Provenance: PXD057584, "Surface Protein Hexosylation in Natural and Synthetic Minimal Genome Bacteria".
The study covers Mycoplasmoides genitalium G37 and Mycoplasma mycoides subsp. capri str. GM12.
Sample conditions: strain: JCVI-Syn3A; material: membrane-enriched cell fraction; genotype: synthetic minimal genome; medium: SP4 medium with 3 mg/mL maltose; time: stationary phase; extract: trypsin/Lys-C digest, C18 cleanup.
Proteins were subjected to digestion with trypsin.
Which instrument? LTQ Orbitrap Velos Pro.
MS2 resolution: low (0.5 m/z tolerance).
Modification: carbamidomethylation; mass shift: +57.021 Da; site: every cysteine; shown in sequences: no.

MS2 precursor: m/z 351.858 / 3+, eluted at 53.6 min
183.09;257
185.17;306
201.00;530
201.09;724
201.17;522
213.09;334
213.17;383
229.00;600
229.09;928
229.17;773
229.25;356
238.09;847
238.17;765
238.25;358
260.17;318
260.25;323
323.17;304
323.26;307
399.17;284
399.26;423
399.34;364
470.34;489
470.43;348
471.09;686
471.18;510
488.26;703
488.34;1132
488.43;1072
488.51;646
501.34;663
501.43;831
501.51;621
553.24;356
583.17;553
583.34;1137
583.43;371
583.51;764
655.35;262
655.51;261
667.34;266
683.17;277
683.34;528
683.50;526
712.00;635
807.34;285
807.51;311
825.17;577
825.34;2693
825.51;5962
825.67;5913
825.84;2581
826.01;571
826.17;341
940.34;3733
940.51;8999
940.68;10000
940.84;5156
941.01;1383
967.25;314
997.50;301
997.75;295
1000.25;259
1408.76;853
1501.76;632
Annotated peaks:
201.09 a2
229.09 b2
238.09 y6+++
399.26 y3
470.34 y4
583.34 y5
655.35 b6
807.51 y7-H2O
825.51 y7
940.68 y8
Best match: LDLELADHK
Certainty: 95%
Formula: C46H76N12O16
Explained intensity: 28%
Protein: Branched-chain amino acid transport system / permease component family protein (TS59_0009, A0AAE2EIU1)
Location: 498-506
Precursor neutral mass: 1052.552 Da
Specificity: one end was not made by the enzyme
Residues whose order the peaks leave open: D7-K9